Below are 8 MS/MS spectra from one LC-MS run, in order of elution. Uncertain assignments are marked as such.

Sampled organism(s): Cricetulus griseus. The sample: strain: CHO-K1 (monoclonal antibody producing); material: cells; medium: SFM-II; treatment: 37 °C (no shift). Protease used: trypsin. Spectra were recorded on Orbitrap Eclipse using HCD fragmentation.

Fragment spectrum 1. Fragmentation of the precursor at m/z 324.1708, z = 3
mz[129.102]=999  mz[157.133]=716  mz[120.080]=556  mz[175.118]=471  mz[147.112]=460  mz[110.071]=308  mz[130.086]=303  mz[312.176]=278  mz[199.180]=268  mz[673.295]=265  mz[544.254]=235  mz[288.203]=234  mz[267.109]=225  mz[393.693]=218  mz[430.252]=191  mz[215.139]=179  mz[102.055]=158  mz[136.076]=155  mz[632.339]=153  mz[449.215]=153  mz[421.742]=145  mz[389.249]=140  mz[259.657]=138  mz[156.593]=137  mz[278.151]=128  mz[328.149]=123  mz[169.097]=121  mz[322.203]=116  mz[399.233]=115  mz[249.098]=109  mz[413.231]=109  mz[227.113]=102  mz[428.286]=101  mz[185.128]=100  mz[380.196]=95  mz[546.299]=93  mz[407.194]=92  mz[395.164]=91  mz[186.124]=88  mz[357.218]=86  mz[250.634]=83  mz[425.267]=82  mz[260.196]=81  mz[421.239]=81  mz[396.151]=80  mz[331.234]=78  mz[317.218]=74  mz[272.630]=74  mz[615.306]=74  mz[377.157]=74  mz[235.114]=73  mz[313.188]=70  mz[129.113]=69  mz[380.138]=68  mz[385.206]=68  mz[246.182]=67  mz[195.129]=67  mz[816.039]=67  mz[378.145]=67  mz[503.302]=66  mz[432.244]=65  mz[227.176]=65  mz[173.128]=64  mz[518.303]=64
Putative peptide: ALIEHEMK - 99%
Share of listed intensity explained: 42% | Precursor neutral mass: 969.491 Da | Stretches of unproven order: A1-L2
Interpreted peaks: 147.11 -> y1, 278.15 -> y2, 407.19 -> y3, 544.25 -> y4, 272.63 -> y4++, 673.30 -> y5, 393.69 -> y6++, 185.13 -> b2, 129.10 -> y1-H2O, 130.09 -> y1-NH3, 328.15 -> y5-H2O++, 546.30 -> b5-H2O, 157.13 -> a2, 396.15 -> int(EHE), 102.06 -> imm. E, 110.07 -> imm. H

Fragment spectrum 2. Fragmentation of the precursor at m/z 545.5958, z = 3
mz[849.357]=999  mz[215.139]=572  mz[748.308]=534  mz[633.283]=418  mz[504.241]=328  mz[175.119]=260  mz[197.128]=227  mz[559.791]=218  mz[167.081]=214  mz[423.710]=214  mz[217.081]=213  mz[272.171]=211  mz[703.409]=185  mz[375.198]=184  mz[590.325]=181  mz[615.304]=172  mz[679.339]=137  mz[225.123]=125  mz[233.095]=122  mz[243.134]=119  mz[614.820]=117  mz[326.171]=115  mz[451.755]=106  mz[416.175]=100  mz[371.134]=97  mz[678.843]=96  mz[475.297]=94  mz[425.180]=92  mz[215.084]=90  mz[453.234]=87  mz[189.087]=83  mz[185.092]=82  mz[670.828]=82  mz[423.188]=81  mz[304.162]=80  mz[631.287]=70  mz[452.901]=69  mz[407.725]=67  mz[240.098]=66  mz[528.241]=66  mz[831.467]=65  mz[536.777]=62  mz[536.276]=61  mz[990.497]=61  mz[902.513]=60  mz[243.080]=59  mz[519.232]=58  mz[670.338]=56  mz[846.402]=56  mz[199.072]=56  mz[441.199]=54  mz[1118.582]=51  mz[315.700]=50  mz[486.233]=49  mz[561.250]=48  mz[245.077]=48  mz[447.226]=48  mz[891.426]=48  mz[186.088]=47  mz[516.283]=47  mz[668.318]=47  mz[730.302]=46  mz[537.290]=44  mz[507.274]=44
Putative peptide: EMQQSEAQIDTAKR - 99%
Share of listed intensity explained: 26% | Precursor neutral mass: 1633.766 Da | Stretches of unproven order: E1-Q4, T11-K13
Interpreted peaks: 175.12 -> y1, 475.30 -> y4, 590.33 -> y5, 703.41 -> y6, 831.47 -> y7, 902.51 -> y8, 451.76 -> y8++, 516.28 -> y9++, 1118.58 -> y10, 559.79 -> y10++, 407.73 -> y7-NH3++, 507.27 -> y9-H2O++, 614.82 -> y11-H2O++, 615.30 -> y11-NH3++, 678.84 -> y12-H2O++, 679.34 -> y12-NH3++, 243.08 -> b2-H2O, 371.13 -> b3-H2O, 233.10 -> a2, 416.18 -> int(QSEA)
Likely also present: ELTDEEAER [z=2] - 243.13 -> b2, 304.16 -> y2, 375.20 -> y3, 504.24 -> y4, 633.28 -> y5, 748.31 -> y6, 849.36 -> y7

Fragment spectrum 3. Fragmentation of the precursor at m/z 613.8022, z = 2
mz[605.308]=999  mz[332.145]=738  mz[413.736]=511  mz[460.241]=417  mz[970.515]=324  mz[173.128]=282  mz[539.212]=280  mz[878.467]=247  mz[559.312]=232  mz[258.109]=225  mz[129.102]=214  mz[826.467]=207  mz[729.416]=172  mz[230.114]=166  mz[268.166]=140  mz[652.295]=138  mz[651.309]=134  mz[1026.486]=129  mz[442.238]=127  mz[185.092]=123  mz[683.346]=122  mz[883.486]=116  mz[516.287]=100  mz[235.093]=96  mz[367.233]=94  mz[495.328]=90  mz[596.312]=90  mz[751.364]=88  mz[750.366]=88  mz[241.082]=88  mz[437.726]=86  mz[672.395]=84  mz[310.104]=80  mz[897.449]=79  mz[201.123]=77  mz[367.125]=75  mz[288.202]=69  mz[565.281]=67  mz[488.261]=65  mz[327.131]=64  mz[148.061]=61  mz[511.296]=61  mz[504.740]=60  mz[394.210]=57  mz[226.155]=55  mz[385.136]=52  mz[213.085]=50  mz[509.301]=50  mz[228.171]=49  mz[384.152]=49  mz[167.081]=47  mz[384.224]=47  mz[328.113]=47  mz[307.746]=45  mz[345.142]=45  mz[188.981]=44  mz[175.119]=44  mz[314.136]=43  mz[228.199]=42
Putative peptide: SIEDVHEEIR - 90%
Share of listed intensity explained: 10% | Precursor neutral mass: 1225.590 Da | Stretches of unproven order: S1-I2, D4-V5, H6-E8
Interpreted peaks: 175.12 -> y1, 288.20 -> y2, 683.35 -> y5, 897.45 -> y7, 1026.49 -> y8, 201.12 -> b2, 504.74 -> y8-H2O++, 173.13 -> a2

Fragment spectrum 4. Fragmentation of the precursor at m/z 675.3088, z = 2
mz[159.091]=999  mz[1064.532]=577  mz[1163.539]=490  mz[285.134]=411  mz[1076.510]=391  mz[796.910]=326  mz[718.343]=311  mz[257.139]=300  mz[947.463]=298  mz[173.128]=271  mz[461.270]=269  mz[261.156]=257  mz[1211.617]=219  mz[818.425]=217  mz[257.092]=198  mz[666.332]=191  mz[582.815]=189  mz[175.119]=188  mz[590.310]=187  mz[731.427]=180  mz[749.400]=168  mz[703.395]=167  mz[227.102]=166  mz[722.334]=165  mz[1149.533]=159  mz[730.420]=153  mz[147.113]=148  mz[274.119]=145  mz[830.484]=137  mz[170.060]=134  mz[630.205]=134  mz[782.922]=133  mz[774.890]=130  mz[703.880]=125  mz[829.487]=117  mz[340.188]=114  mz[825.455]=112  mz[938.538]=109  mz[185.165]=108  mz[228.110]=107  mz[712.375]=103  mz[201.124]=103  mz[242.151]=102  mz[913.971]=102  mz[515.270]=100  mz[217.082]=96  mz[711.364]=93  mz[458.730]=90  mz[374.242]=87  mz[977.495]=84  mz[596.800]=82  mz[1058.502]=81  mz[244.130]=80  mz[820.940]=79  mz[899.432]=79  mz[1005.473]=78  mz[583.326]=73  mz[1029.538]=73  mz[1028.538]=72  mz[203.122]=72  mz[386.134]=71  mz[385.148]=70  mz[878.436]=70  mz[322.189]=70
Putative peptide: WSEEDLESINK - 90%
Share of listed intensity explained: 35% | Precursor neutral mass: 1348.603 Da | Stretches of unproven order: none
Interpreted peaks: 147.11 -> y1, 261.16 -> y2, 374.24 -> y3, 461.27 -> y4, 590.31 -> y5, 703.40 -> y6, 818.43 -> y7, 947.46 -> y8, 1076.51 -> y9, 1163.54 -> y10, 274.12 -> b2, 244.13 -> y2-NH3, 1058.50 -> y9-H2O, 385.15 -> b3-H2O, 159.09 -> imm. W

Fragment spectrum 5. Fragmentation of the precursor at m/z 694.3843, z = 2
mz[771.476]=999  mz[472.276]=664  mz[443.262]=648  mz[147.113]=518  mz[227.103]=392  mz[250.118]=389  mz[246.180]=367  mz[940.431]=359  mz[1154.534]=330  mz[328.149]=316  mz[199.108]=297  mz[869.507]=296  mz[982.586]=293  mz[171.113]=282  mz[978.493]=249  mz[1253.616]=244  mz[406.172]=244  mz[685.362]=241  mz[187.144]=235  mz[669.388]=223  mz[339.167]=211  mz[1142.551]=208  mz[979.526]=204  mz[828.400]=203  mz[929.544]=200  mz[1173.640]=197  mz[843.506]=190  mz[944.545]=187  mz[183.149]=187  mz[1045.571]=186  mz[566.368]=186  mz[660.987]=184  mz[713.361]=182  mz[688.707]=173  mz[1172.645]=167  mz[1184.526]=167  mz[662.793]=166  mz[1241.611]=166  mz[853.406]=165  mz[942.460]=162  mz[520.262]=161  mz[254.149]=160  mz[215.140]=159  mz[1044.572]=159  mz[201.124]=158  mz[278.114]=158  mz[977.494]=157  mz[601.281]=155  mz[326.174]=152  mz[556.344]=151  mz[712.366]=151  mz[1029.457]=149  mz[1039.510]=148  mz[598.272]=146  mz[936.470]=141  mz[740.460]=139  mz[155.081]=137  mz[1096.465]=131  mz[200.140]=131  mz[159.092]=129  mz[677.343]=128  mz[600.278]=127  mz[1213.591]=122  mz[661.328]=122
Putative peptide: NYQLELALPAQK - 90%
Share of listed intensity explained: 19% | Precursor neutral mass: 1386.754 Da | Stretches of unproven order: N1-Y2, L6-A7, P9-Q11
Interpreted peaks: 147.11 -> y1, 443.26 -> y4, 556.34 -> y5, 740.46 -> y7, 869.51 -> y8, 982.59 -> y9, 278.11 -> b2, 406.17 -> b3, 250.12 -> a2

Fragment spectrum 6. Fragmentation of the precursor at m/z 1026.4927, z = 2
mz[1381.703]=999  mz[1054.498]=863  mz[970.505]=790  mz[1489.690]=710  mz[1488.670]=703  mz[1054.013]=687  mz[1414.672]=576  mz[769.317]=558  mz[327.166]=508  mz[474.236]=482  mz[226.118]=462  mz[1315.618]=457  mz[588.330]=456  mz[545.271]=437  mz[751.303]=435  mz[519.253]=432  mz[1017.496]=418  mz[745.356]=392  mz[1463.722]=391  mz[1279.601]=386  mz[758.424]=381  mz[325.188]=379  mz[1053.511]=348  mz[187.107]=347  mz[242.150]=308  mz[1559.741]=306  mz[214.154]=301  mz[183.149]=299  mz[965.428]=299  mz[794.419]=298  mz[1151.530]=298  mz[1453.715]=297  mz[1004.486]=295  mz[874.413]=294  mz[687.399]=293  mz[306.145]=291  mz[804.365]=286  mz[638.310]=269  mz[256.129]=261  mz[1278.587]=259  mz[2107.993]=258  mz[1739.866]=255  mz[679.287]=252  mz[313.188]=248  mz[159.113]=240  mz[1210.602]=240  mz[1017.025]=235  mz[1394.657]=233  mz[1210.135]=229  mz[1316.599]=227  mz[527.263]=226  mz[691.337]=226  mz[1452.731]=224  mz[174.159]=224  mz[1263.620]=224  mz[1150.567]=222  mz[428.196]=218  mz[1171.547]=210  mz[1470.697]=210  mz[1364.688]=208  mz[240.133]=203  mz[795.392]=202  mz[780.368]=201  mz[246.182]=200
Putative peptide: [Acetyl]-AEAPQVVETDPDFEPLPR - 60%
Precursor neutral mass: 2050.971 Da
Interpreted peaks: 758.42 -> y6, 970.51 -> y8, 1315.62 -> y11, 1414.67 -> y12, 638.31 -> b6, 1017.50 -> prec-H2O++

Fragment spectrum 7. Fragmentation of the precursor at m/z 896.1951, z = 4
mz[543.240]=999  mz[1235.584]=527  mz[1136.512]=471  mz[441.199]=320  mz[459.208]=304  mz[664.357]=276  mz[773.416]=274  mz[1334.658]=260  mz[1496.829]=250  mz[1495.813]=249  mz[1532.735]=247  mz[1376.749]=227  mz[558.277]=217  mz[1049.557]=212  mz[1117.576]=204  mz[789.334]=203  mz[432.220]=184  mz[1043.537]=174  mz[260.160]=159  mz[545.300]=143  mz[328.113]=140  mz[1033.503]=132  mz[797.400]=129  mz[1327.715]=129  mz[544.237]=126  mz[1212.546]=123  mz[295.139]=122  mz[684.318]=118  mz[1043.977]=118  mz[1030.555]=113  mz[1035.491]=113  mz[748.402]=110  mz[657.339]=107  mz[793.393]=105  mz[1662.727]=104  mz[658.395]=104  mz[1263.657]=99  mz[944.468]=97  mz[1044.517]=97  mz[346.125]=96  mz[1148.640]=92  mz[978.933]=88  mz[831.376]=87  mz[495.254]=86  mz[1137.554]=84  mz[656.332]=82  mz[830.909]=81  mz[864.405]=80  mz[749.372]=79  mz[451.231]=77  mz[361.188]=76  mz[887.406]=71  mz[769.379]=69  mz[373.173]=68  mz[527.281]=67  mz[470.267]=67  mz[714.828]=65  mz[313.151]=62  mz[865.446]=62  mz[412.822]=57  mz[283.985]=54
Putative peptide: MTEQHYPDPIQSFSPQSIPAPLSGSIDILAEGR - 90%
Share of listed intensity explained: 29% | Precursor neutral mass: 3580.751 Da | Stretches of unproven order: M1-I10, Q11-S14, P15-I18, P19-A20, P21-L22, G24-I26, E31-R33
Interpreted peaks: 361.19 -> y3, 432.22 -> y4, 545.30 -> y5, 658.40 -> y6, 773.42 -> y7, 1030.56 -> y10, 1117.58 -> y11, 1327.72 -> y13, 664.36 -> y13++, 1495.81 -> y15, 748.40 -> y15++, 1212.55 -> b10, 831.38 -> b14++, 1043.98 -> b18++, 978.93 -> b17-NH3++, 295.14 -> int(SPQ-H2O), 313.15 -> int(SPQ), 373.17 -> int(GSID), 1496.83 -> y15 13C

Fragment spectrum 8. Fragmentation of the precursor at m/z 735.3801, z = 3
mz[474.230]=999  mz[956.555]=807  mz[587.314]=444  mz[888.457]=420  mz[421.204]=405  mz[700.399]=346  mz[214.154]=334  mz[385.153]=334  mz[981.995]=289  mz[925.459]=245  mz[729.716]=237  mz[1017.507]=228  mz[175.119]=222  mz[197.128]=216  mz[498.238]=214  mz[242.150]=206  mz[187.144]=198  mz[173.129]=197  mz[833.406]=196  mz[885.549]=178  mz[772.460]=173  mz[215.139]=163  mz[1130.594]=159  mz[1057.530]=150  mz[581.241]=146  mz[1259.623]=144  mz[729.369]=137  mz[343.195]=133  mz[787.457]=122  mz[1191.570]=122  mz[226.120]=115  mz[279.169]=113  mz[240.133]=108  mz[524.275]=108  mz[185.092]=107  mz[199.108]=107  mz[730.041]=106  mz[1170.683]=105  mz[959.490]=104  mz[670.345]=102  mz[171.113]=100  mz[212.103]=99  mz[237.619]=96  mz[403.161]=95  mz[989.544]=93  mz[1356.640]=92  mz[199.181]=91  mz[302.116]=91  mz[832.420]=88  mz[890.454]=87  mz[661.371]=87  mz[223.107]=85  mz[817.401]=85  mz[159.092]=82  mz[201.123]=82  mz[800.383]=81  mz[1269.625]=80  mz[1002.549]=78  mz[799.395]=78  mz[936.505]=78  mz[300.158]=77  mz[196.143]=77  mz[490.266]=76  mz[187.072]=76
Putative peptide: QLLGEFEKELEGMLLPSDR - 99%
Share of listed intensity explained: 46% | Precursor neutral mass: 2203.118 Da | Stretches of unproven order: Q1-L2, G4-E5, F6-E7, G12-M13, P16-D18
Interpreted peaks: 175.12 -> y1, 474.23 -> y4, 237.62 -> y4++, 587.31 -> y5, 700.40 -> y6, 888.46 -> y8, 1017.51 -> y9, 1130.59 -> y10, 1259.62 -> y11, 832.42 -> y14++, 925.46 -> y16++, 982.00 -> y17++, 242.15 -> b2, 817.40 -> b7, 524.28 -> b5-NH3, 799.40 -> b7-H2O, 800.38 -> b7-NH3, 1057.53 -> b9-NH3, 214.15 -> a2, 729.37 -> prec-H2O+++, 171.11 -> int(LG), 185.09 -> int(PS), 187.07 -> int(GE)